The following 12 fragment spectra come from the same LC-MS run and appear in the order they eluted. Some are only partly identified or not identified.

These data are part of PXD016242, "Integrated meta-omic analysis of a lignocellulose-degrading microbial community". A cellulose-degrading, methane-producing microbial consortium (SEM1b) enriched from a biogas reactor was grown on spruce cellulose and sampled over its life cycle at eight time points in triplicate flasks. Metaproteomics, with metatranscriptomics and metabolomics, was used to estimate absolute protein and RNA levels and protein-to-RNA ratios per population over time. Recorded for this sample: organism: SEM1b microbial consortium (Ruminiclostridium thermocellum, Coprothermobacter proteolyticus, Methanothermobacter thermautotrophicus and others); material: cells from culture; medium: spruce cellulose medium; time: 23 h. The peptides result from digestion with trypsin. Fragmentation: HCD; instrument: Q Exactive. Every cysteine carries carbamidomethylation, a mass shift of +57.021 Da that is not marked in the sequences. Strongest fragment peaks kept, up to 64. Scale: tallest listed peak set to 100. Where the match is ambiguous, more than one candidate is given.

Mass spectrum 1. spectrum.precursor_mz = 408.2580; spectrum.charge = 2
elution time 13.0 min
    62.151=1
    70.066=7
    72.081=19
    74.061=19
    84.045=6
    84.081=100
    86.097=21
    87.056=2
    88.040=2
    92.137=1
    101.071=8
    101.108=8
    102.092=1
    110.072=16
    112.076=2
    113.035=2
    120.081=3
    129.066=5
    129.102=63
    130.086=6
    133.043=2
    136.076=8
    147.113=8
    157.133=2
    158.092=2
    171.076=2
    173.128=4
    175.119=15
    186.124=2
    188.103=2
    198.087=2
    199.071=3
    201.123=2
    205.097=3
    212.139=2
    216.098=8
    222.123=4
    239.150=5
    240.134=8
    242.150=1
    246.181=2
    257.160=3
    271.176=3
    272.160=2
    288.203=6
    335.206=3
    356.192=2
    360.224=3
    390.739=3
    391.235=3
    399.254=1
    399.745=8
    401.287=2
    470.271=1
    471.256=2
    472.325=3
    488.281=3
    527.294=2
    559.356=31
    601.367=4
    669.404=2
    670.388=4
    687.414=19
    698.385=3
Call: KQSAILR (prob. 99%)
PTMs: none
Chemical formula: C35H66N12O10
Precursor mass error: -1.3 ppm
Bond coverage: 6 of 6
Neutral mass: 814.501 Da
Peak assignments:
Imm-K-NH3 84.081
y5 559.356
Imm-L/I 86.097
y6 687.414
y1 175.119
p-NH3^2 399.745
a1 101.108
Imm-Q 101.071
b2-NH3 240.134
Imm-Q-NH3 84.045
y2 288.203
b2-H2O 239.150
y6-NH3 670.388
y6-H2O^2 335.206
y4 472.325
b2 257.160
y2-NH3 271.176
y1-NH3 158.092
y6-H2O 669.404
internal SAI 272.160
y3 401.287
p-H2O^2 399.254

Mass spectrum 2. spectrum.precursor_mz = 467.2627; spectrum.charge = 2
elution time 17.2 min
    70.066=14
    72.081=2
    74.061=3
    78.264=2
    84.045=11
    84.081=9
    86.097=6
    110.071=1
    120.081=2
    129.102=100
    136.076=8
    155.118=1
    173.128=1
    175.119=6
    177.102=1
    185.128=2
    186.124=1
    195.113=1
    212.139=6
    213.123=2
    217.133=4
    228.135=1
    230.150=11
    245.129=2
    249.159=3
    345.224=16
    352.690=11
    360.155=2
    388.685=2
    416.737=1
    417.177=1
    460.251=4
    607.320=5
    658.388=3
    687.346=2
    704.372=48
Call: TKPFDGIR (prob. 95%)
PTMs: none
Chemical formula: C42H68N12O12
Precursor mass error: +3.1 ppm
Bond coverage: 6 of 7
Neutral mass: 932.511 Da
Peak assignments:
y6 704.372
y3 345.224
Imm-P 70.066
y6^2 352.690
b2 230.150
Imm-K-NH3 84.081
Imm-L/I 86.097
b2-H2O 212.139
y1 175.119
y5 607.320
y4 460.251
internal PF-CO 217.133
a1 74.061
Imm-F 120.081
internal PF 245.129
y6-NH3 687.346
b2-NH3 213.123
internal PFD 360.155
y7^2 416.737
internal PFDG 417.177

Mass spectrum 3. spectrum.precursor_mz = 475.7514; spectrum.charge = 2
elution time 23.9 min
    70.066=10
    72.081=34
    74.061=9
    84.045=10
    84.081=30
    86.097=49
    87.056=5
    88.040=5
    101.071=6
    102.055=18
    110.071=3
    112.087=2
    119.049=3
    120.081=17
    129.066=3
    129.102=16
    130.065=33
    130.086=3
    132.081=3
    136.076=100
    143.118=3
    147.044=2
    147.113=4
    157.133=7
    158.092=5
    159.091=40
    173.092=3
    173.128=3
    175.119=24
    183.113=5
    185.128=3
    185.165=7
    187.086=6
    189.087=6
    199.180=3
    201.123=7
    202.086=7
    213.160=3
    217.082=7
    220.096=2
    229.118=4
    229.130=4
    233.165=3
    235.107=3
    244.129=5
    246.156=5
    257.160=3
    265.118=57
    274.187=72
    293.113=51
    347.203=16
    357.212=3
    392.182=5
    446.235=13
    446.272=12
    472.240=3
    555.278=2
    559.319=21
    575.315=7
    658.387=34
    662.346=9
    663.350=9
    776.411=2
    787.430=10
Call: YEVIGDVR (prob. 90%)
PTMs: none
Chemical formula: C42H67N11O14
Precursor mass error: +1.4 ppm
Bond coverage: 6 of 7
Neutral mass: 949.488 Da
Peak assignments:
Imm-Y 136.076
y2 274.187
a2 265.118
b2 293.113
Imm-L/I 86.097
Imm-V 72.081
y6 658.387
y1 175.119
y5 559.319
Imm-E 102.055
y4 446.235
Imm-E-H2O 84.045
y7 787.430
internal EV-CO 201.123
internal VI-CO 185.165
y1-NH3 158.092
Imm-D 88.040
b3 392.182
internal EV 229.118
y2-NH3 257.160
internal VI 213.160
Imm-R-NH3 112.087
Likely also present: KDIDTWSEVTAR, 3+, precursor 474.24. Ions: b2 244.129, y2 246.156, y3 347.203, b3 357.212, y4 446.272, b4 472.240, y5 575.315, y6 662.346

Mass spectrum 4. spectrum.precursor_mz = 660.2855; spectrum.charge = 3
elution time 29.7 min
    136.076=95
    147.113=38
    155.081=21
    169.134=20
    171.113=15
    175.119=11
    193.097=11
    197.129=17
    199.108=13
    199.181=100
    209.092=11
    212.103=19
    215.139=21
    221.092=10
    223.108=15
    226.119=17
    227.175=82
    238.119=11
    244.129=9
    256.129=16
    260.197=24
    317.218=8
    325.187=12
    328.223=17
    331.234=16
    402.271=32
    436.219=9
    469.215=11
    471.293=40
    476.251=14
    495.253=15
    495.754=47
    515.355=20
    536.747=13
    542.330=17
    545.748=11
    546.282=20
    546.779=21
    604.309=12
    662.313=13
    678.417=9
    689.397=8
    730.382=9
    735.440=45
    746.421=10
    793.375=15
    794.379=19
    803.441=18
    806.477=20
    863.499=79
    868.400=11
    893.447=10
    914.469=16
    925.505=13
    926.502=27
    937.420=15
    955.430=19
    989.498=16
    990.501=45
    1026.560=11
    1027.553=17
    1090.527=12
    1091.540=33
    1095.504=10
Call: unknown
Neutral mass: 1977.835 Da

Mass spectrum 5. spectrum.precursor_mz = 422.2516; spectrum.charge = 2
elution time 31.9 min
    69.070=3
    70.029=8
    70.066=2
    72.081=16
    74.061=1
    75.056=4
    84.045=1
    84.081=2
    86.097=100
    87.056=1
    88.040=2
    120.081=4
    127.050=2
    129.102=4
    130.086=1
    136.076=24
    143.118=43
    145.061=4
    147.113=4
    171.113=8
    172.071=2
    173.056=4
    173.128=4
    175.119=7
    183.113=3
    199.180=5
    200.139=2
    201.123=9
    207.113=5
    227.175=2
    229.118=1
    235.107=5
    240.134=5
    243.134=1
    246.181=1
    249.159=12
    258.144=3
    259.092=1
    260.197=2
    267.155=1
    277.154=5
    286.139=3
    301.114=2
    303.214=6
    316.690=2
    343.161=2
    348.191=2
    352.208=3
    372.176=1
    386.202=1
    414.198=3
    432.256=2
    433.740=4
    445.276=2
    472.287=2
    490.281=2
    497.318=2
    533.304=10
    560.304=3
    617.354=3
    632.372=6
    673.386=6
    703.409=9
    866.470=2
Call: GILDNALK (prob. 70%)
Neutral mass: 842.489 Da
Peak assignments:
Imm-L/I 86.097
a2 143.118
internal LD-CO 201.123
b2 171.113
y6 673.386
internal IL-CO 199.180
y1 147.113
y1-H2O 129.102
y5 560.304
internal LDNA 414.198
Imm-K-NH3 84.081
y4 445.276
y2 260.197
internal DNA 301.114
internal IL 227.175
internal LDN 343.161
Imm-D 88.040
internal LD 229.118
y1-NH3 130.086
Imm-N 87.056

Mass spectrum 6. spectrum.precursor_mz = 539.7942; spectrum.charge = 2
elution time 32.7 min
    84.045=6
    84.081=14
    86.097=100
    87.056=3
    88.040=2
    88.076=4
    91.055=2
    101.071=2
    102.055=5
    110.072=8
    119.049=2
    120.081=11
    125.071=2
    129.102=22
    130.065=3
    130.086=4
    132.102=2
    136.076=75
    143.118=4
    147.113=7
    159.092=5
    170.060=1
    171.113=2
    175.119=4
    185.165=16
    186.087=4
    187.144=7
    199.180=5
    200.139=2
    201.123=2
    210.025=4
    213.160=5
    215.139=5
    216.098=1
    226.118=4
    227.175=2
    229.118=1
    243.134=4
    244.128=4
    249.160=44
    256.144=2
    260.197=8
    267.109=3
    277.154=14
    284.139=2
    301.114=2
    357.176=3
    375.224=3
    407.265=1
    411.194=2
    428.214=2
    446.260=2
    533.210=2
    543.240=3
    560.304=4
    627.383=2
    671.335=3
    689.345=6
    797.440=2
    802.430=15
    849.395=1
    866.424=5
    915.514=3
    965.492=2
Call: YLLENADKI (prob. 99%)
PTMs: none
Chemical formula: C49H79N11O16
Precursor mass error: +3.0 ppm
Bond coverage: 8 of 8
Neutral mass: 1077.574 Da
Peak assignments:
Imm-L/I 86.097
Imm-Y 136.076
a2 249.160
y7 802.430
b2 277.154
Imm-K-NH3 84.081
y2 260.197
Imm-E-H2O 84.045
y6 689.345
internal LL-CO 199.180
internal LE-CO 215.139
Imm-E 102.055
internal LE 243.134
y5 560.304
internal NA 186.087
internal DK 244.128
Imm-N 87.056
y8 915.514
y3 375.224
y6-H2O 671.335
internal LEN 357.176
internal NAD 301.114
Imm-D 88.040
internal LENA 428.214
y4 446.260
internal LL 227.175
y1 132.102

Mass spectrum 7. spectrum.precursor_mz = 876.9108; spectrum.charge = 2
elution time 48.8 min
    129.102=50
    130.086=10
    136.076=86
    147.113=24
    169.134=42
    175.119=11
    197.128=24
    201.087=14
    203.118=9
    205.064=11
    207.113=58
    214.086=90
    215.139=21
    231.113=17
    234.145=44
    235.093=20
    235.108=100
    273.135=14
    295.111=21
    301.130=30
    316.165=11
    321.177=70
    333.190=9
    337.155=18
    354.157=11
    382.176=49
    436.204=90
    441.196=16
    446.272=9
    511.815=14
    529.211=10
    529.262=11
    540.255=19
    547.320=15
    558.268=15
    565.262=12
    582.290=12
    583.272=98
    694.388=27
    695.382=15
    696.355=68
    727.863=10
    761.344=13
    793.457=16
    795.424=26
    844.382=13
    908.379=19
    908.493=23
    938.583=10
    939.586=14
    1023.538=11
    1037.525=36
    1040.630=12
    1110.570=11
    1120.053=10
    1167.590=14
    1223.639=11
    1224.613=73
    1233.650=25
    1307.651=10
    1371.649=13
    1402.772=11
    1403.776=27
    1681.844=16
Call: none found
Neutral mass: 1751.807 Da

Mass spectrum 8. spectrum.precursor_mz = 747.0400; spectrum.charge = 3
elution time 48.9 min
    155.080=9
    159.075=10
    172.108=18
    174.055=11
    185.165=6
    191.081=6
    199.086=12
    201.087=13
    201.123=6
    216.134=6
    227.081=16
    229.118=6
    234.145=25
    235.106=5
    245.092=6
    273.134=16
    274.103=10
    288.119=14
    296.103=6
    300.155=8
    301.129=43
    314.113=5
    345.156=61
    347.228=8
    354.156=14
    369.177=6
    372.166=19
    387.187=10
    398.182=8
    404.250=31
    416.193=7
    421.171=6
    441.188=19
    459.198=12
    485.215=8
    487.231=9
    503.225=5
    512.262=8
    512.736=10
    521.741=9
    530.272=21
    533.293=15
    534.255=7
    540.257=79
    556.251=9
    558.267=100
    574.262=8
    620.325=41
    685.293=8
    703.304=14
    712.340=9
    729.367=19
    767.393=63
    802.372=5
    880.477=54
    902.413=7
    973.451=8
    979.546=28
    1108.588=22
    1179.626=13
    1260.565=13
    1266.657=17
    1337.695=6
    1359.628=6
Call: none found
Neutral mass: 2238.098 Da

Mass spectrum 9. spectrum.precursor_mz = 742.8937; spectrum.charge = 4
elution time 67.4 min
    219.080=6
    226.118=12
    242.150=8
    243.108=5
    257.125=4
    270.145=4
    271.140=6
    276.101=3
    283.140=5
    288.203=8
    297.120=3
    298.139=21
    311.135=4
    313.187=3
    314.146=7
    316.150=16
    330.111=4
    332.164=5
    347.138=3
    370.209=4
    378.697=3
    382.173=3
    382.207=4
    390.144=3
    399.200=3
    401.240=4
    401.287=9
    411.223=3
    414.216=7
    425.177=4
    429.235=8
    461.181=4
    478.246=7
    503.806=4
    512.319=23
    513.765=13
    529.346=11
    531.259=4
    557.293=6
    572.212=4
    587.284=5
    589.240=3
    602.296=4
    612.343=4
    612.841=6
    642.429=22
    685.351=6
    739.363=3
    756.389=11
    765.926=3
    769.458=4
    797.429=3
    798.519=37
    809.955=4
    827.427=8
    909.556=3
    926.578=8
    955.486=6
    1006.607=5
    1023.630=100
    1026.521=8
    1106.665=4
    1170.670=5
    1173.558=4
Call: no reliable match
Neutral mass: 2967.546 Da

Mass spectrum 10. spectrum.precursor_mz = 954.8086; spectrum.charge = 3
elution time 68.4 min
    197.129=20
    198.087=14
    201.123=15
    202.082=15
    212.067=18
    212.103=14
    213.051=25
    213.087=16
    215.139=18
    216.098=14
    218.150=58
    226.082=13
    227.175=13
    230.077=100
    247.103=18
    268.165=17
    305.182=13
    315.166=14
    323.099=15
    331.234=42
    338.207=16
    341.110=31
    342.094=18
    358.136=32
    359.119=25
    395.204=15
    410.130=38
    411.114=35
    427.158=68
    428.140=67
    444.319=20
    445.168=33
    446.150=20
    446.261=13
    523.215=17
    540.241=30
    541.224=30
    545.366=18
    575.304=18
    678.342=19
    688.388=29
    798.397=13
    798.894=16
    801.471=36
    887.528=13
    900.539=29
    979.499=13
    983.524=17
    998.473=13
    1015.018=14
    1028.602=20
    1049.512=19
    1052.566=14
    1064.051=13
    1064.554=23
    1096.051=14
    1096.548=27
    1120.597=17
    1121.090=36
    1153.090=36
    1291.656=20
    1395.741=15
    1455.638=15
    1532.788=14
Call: unidentified
Neutral mass: 2861.404 Da

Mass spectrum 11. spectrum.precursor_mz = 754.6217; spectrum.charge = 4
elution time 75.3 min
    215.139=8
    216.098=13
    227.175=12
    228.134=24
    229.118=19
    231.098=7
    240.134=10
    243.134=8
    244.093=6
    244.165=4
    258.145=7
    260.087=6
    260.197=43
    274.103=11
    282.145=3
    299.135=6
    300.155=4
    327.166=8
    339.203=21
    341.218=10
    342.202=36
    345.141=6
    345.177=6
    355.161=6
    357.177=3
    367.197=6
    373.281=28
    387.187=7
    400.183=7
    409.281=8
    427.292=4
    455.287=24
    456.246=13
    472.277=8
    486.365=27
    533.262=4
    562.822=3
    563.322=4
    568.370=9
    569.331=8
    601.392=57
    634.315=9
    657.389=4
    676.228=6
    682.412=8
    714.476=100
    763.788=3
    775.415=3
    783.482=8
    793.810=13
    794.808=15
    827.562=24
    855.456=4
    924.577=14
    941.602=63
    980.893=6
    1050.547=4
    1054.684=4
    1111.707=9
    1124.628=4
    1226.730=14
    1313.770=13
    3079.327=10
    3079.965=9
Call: none found
Neutral mass: 3014.458 Da

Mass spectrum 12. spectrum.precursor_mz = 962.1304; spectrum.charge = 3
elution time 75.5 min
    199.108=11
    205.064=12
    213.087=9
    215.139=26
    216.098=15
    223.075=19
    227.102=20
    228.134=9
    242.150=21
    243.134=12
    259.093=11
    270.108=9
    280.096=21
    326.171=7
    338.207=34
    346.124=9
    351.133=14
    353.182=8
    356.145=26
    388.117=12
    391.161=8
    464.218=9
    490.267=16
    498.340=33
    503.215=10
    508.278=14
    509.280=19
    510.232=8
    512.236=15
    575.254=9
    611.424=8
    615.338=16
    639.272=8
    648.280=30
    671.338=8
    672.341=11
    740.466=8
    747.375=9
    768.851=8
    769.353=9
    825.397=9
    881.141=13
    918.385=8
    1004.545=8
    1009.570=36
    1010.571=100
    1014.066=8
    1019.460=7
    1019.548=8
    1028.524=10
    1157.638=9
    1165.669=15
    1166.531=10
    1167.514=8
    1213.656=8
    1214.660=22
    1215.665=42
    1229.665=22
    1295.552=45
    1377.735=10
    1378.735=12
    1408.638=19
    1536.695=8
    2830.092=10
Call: ASIHYYNTSEEIQLLGETLEEIAGM[Oxidation]G (prob. 90%)
PTMs: oxidation on M25
Chemical formula: C125H194N30O46S
Precursor mass error: +7.3 ppm
Bond coverage: 8 of 25
Neutral mass: 2883.369 Da
Peak assignments:
b11 1295.552
b11^2 648.280
y3 280.096
internal IAG 242.150
y2 223.075
b12 1408.638
y3-CH4SO 216.098
y4 351.133
y2-H2O 205.064
y5 464.218
b13^2 M+1 769.353
y6-H2O 575.254
b14^2 825.397
internal SEE 346.124
b13 1536.695
b9-H2O^2 510.232
b11-H2O^2 639.272
b13^2 768.851
b9-H2O 1019.460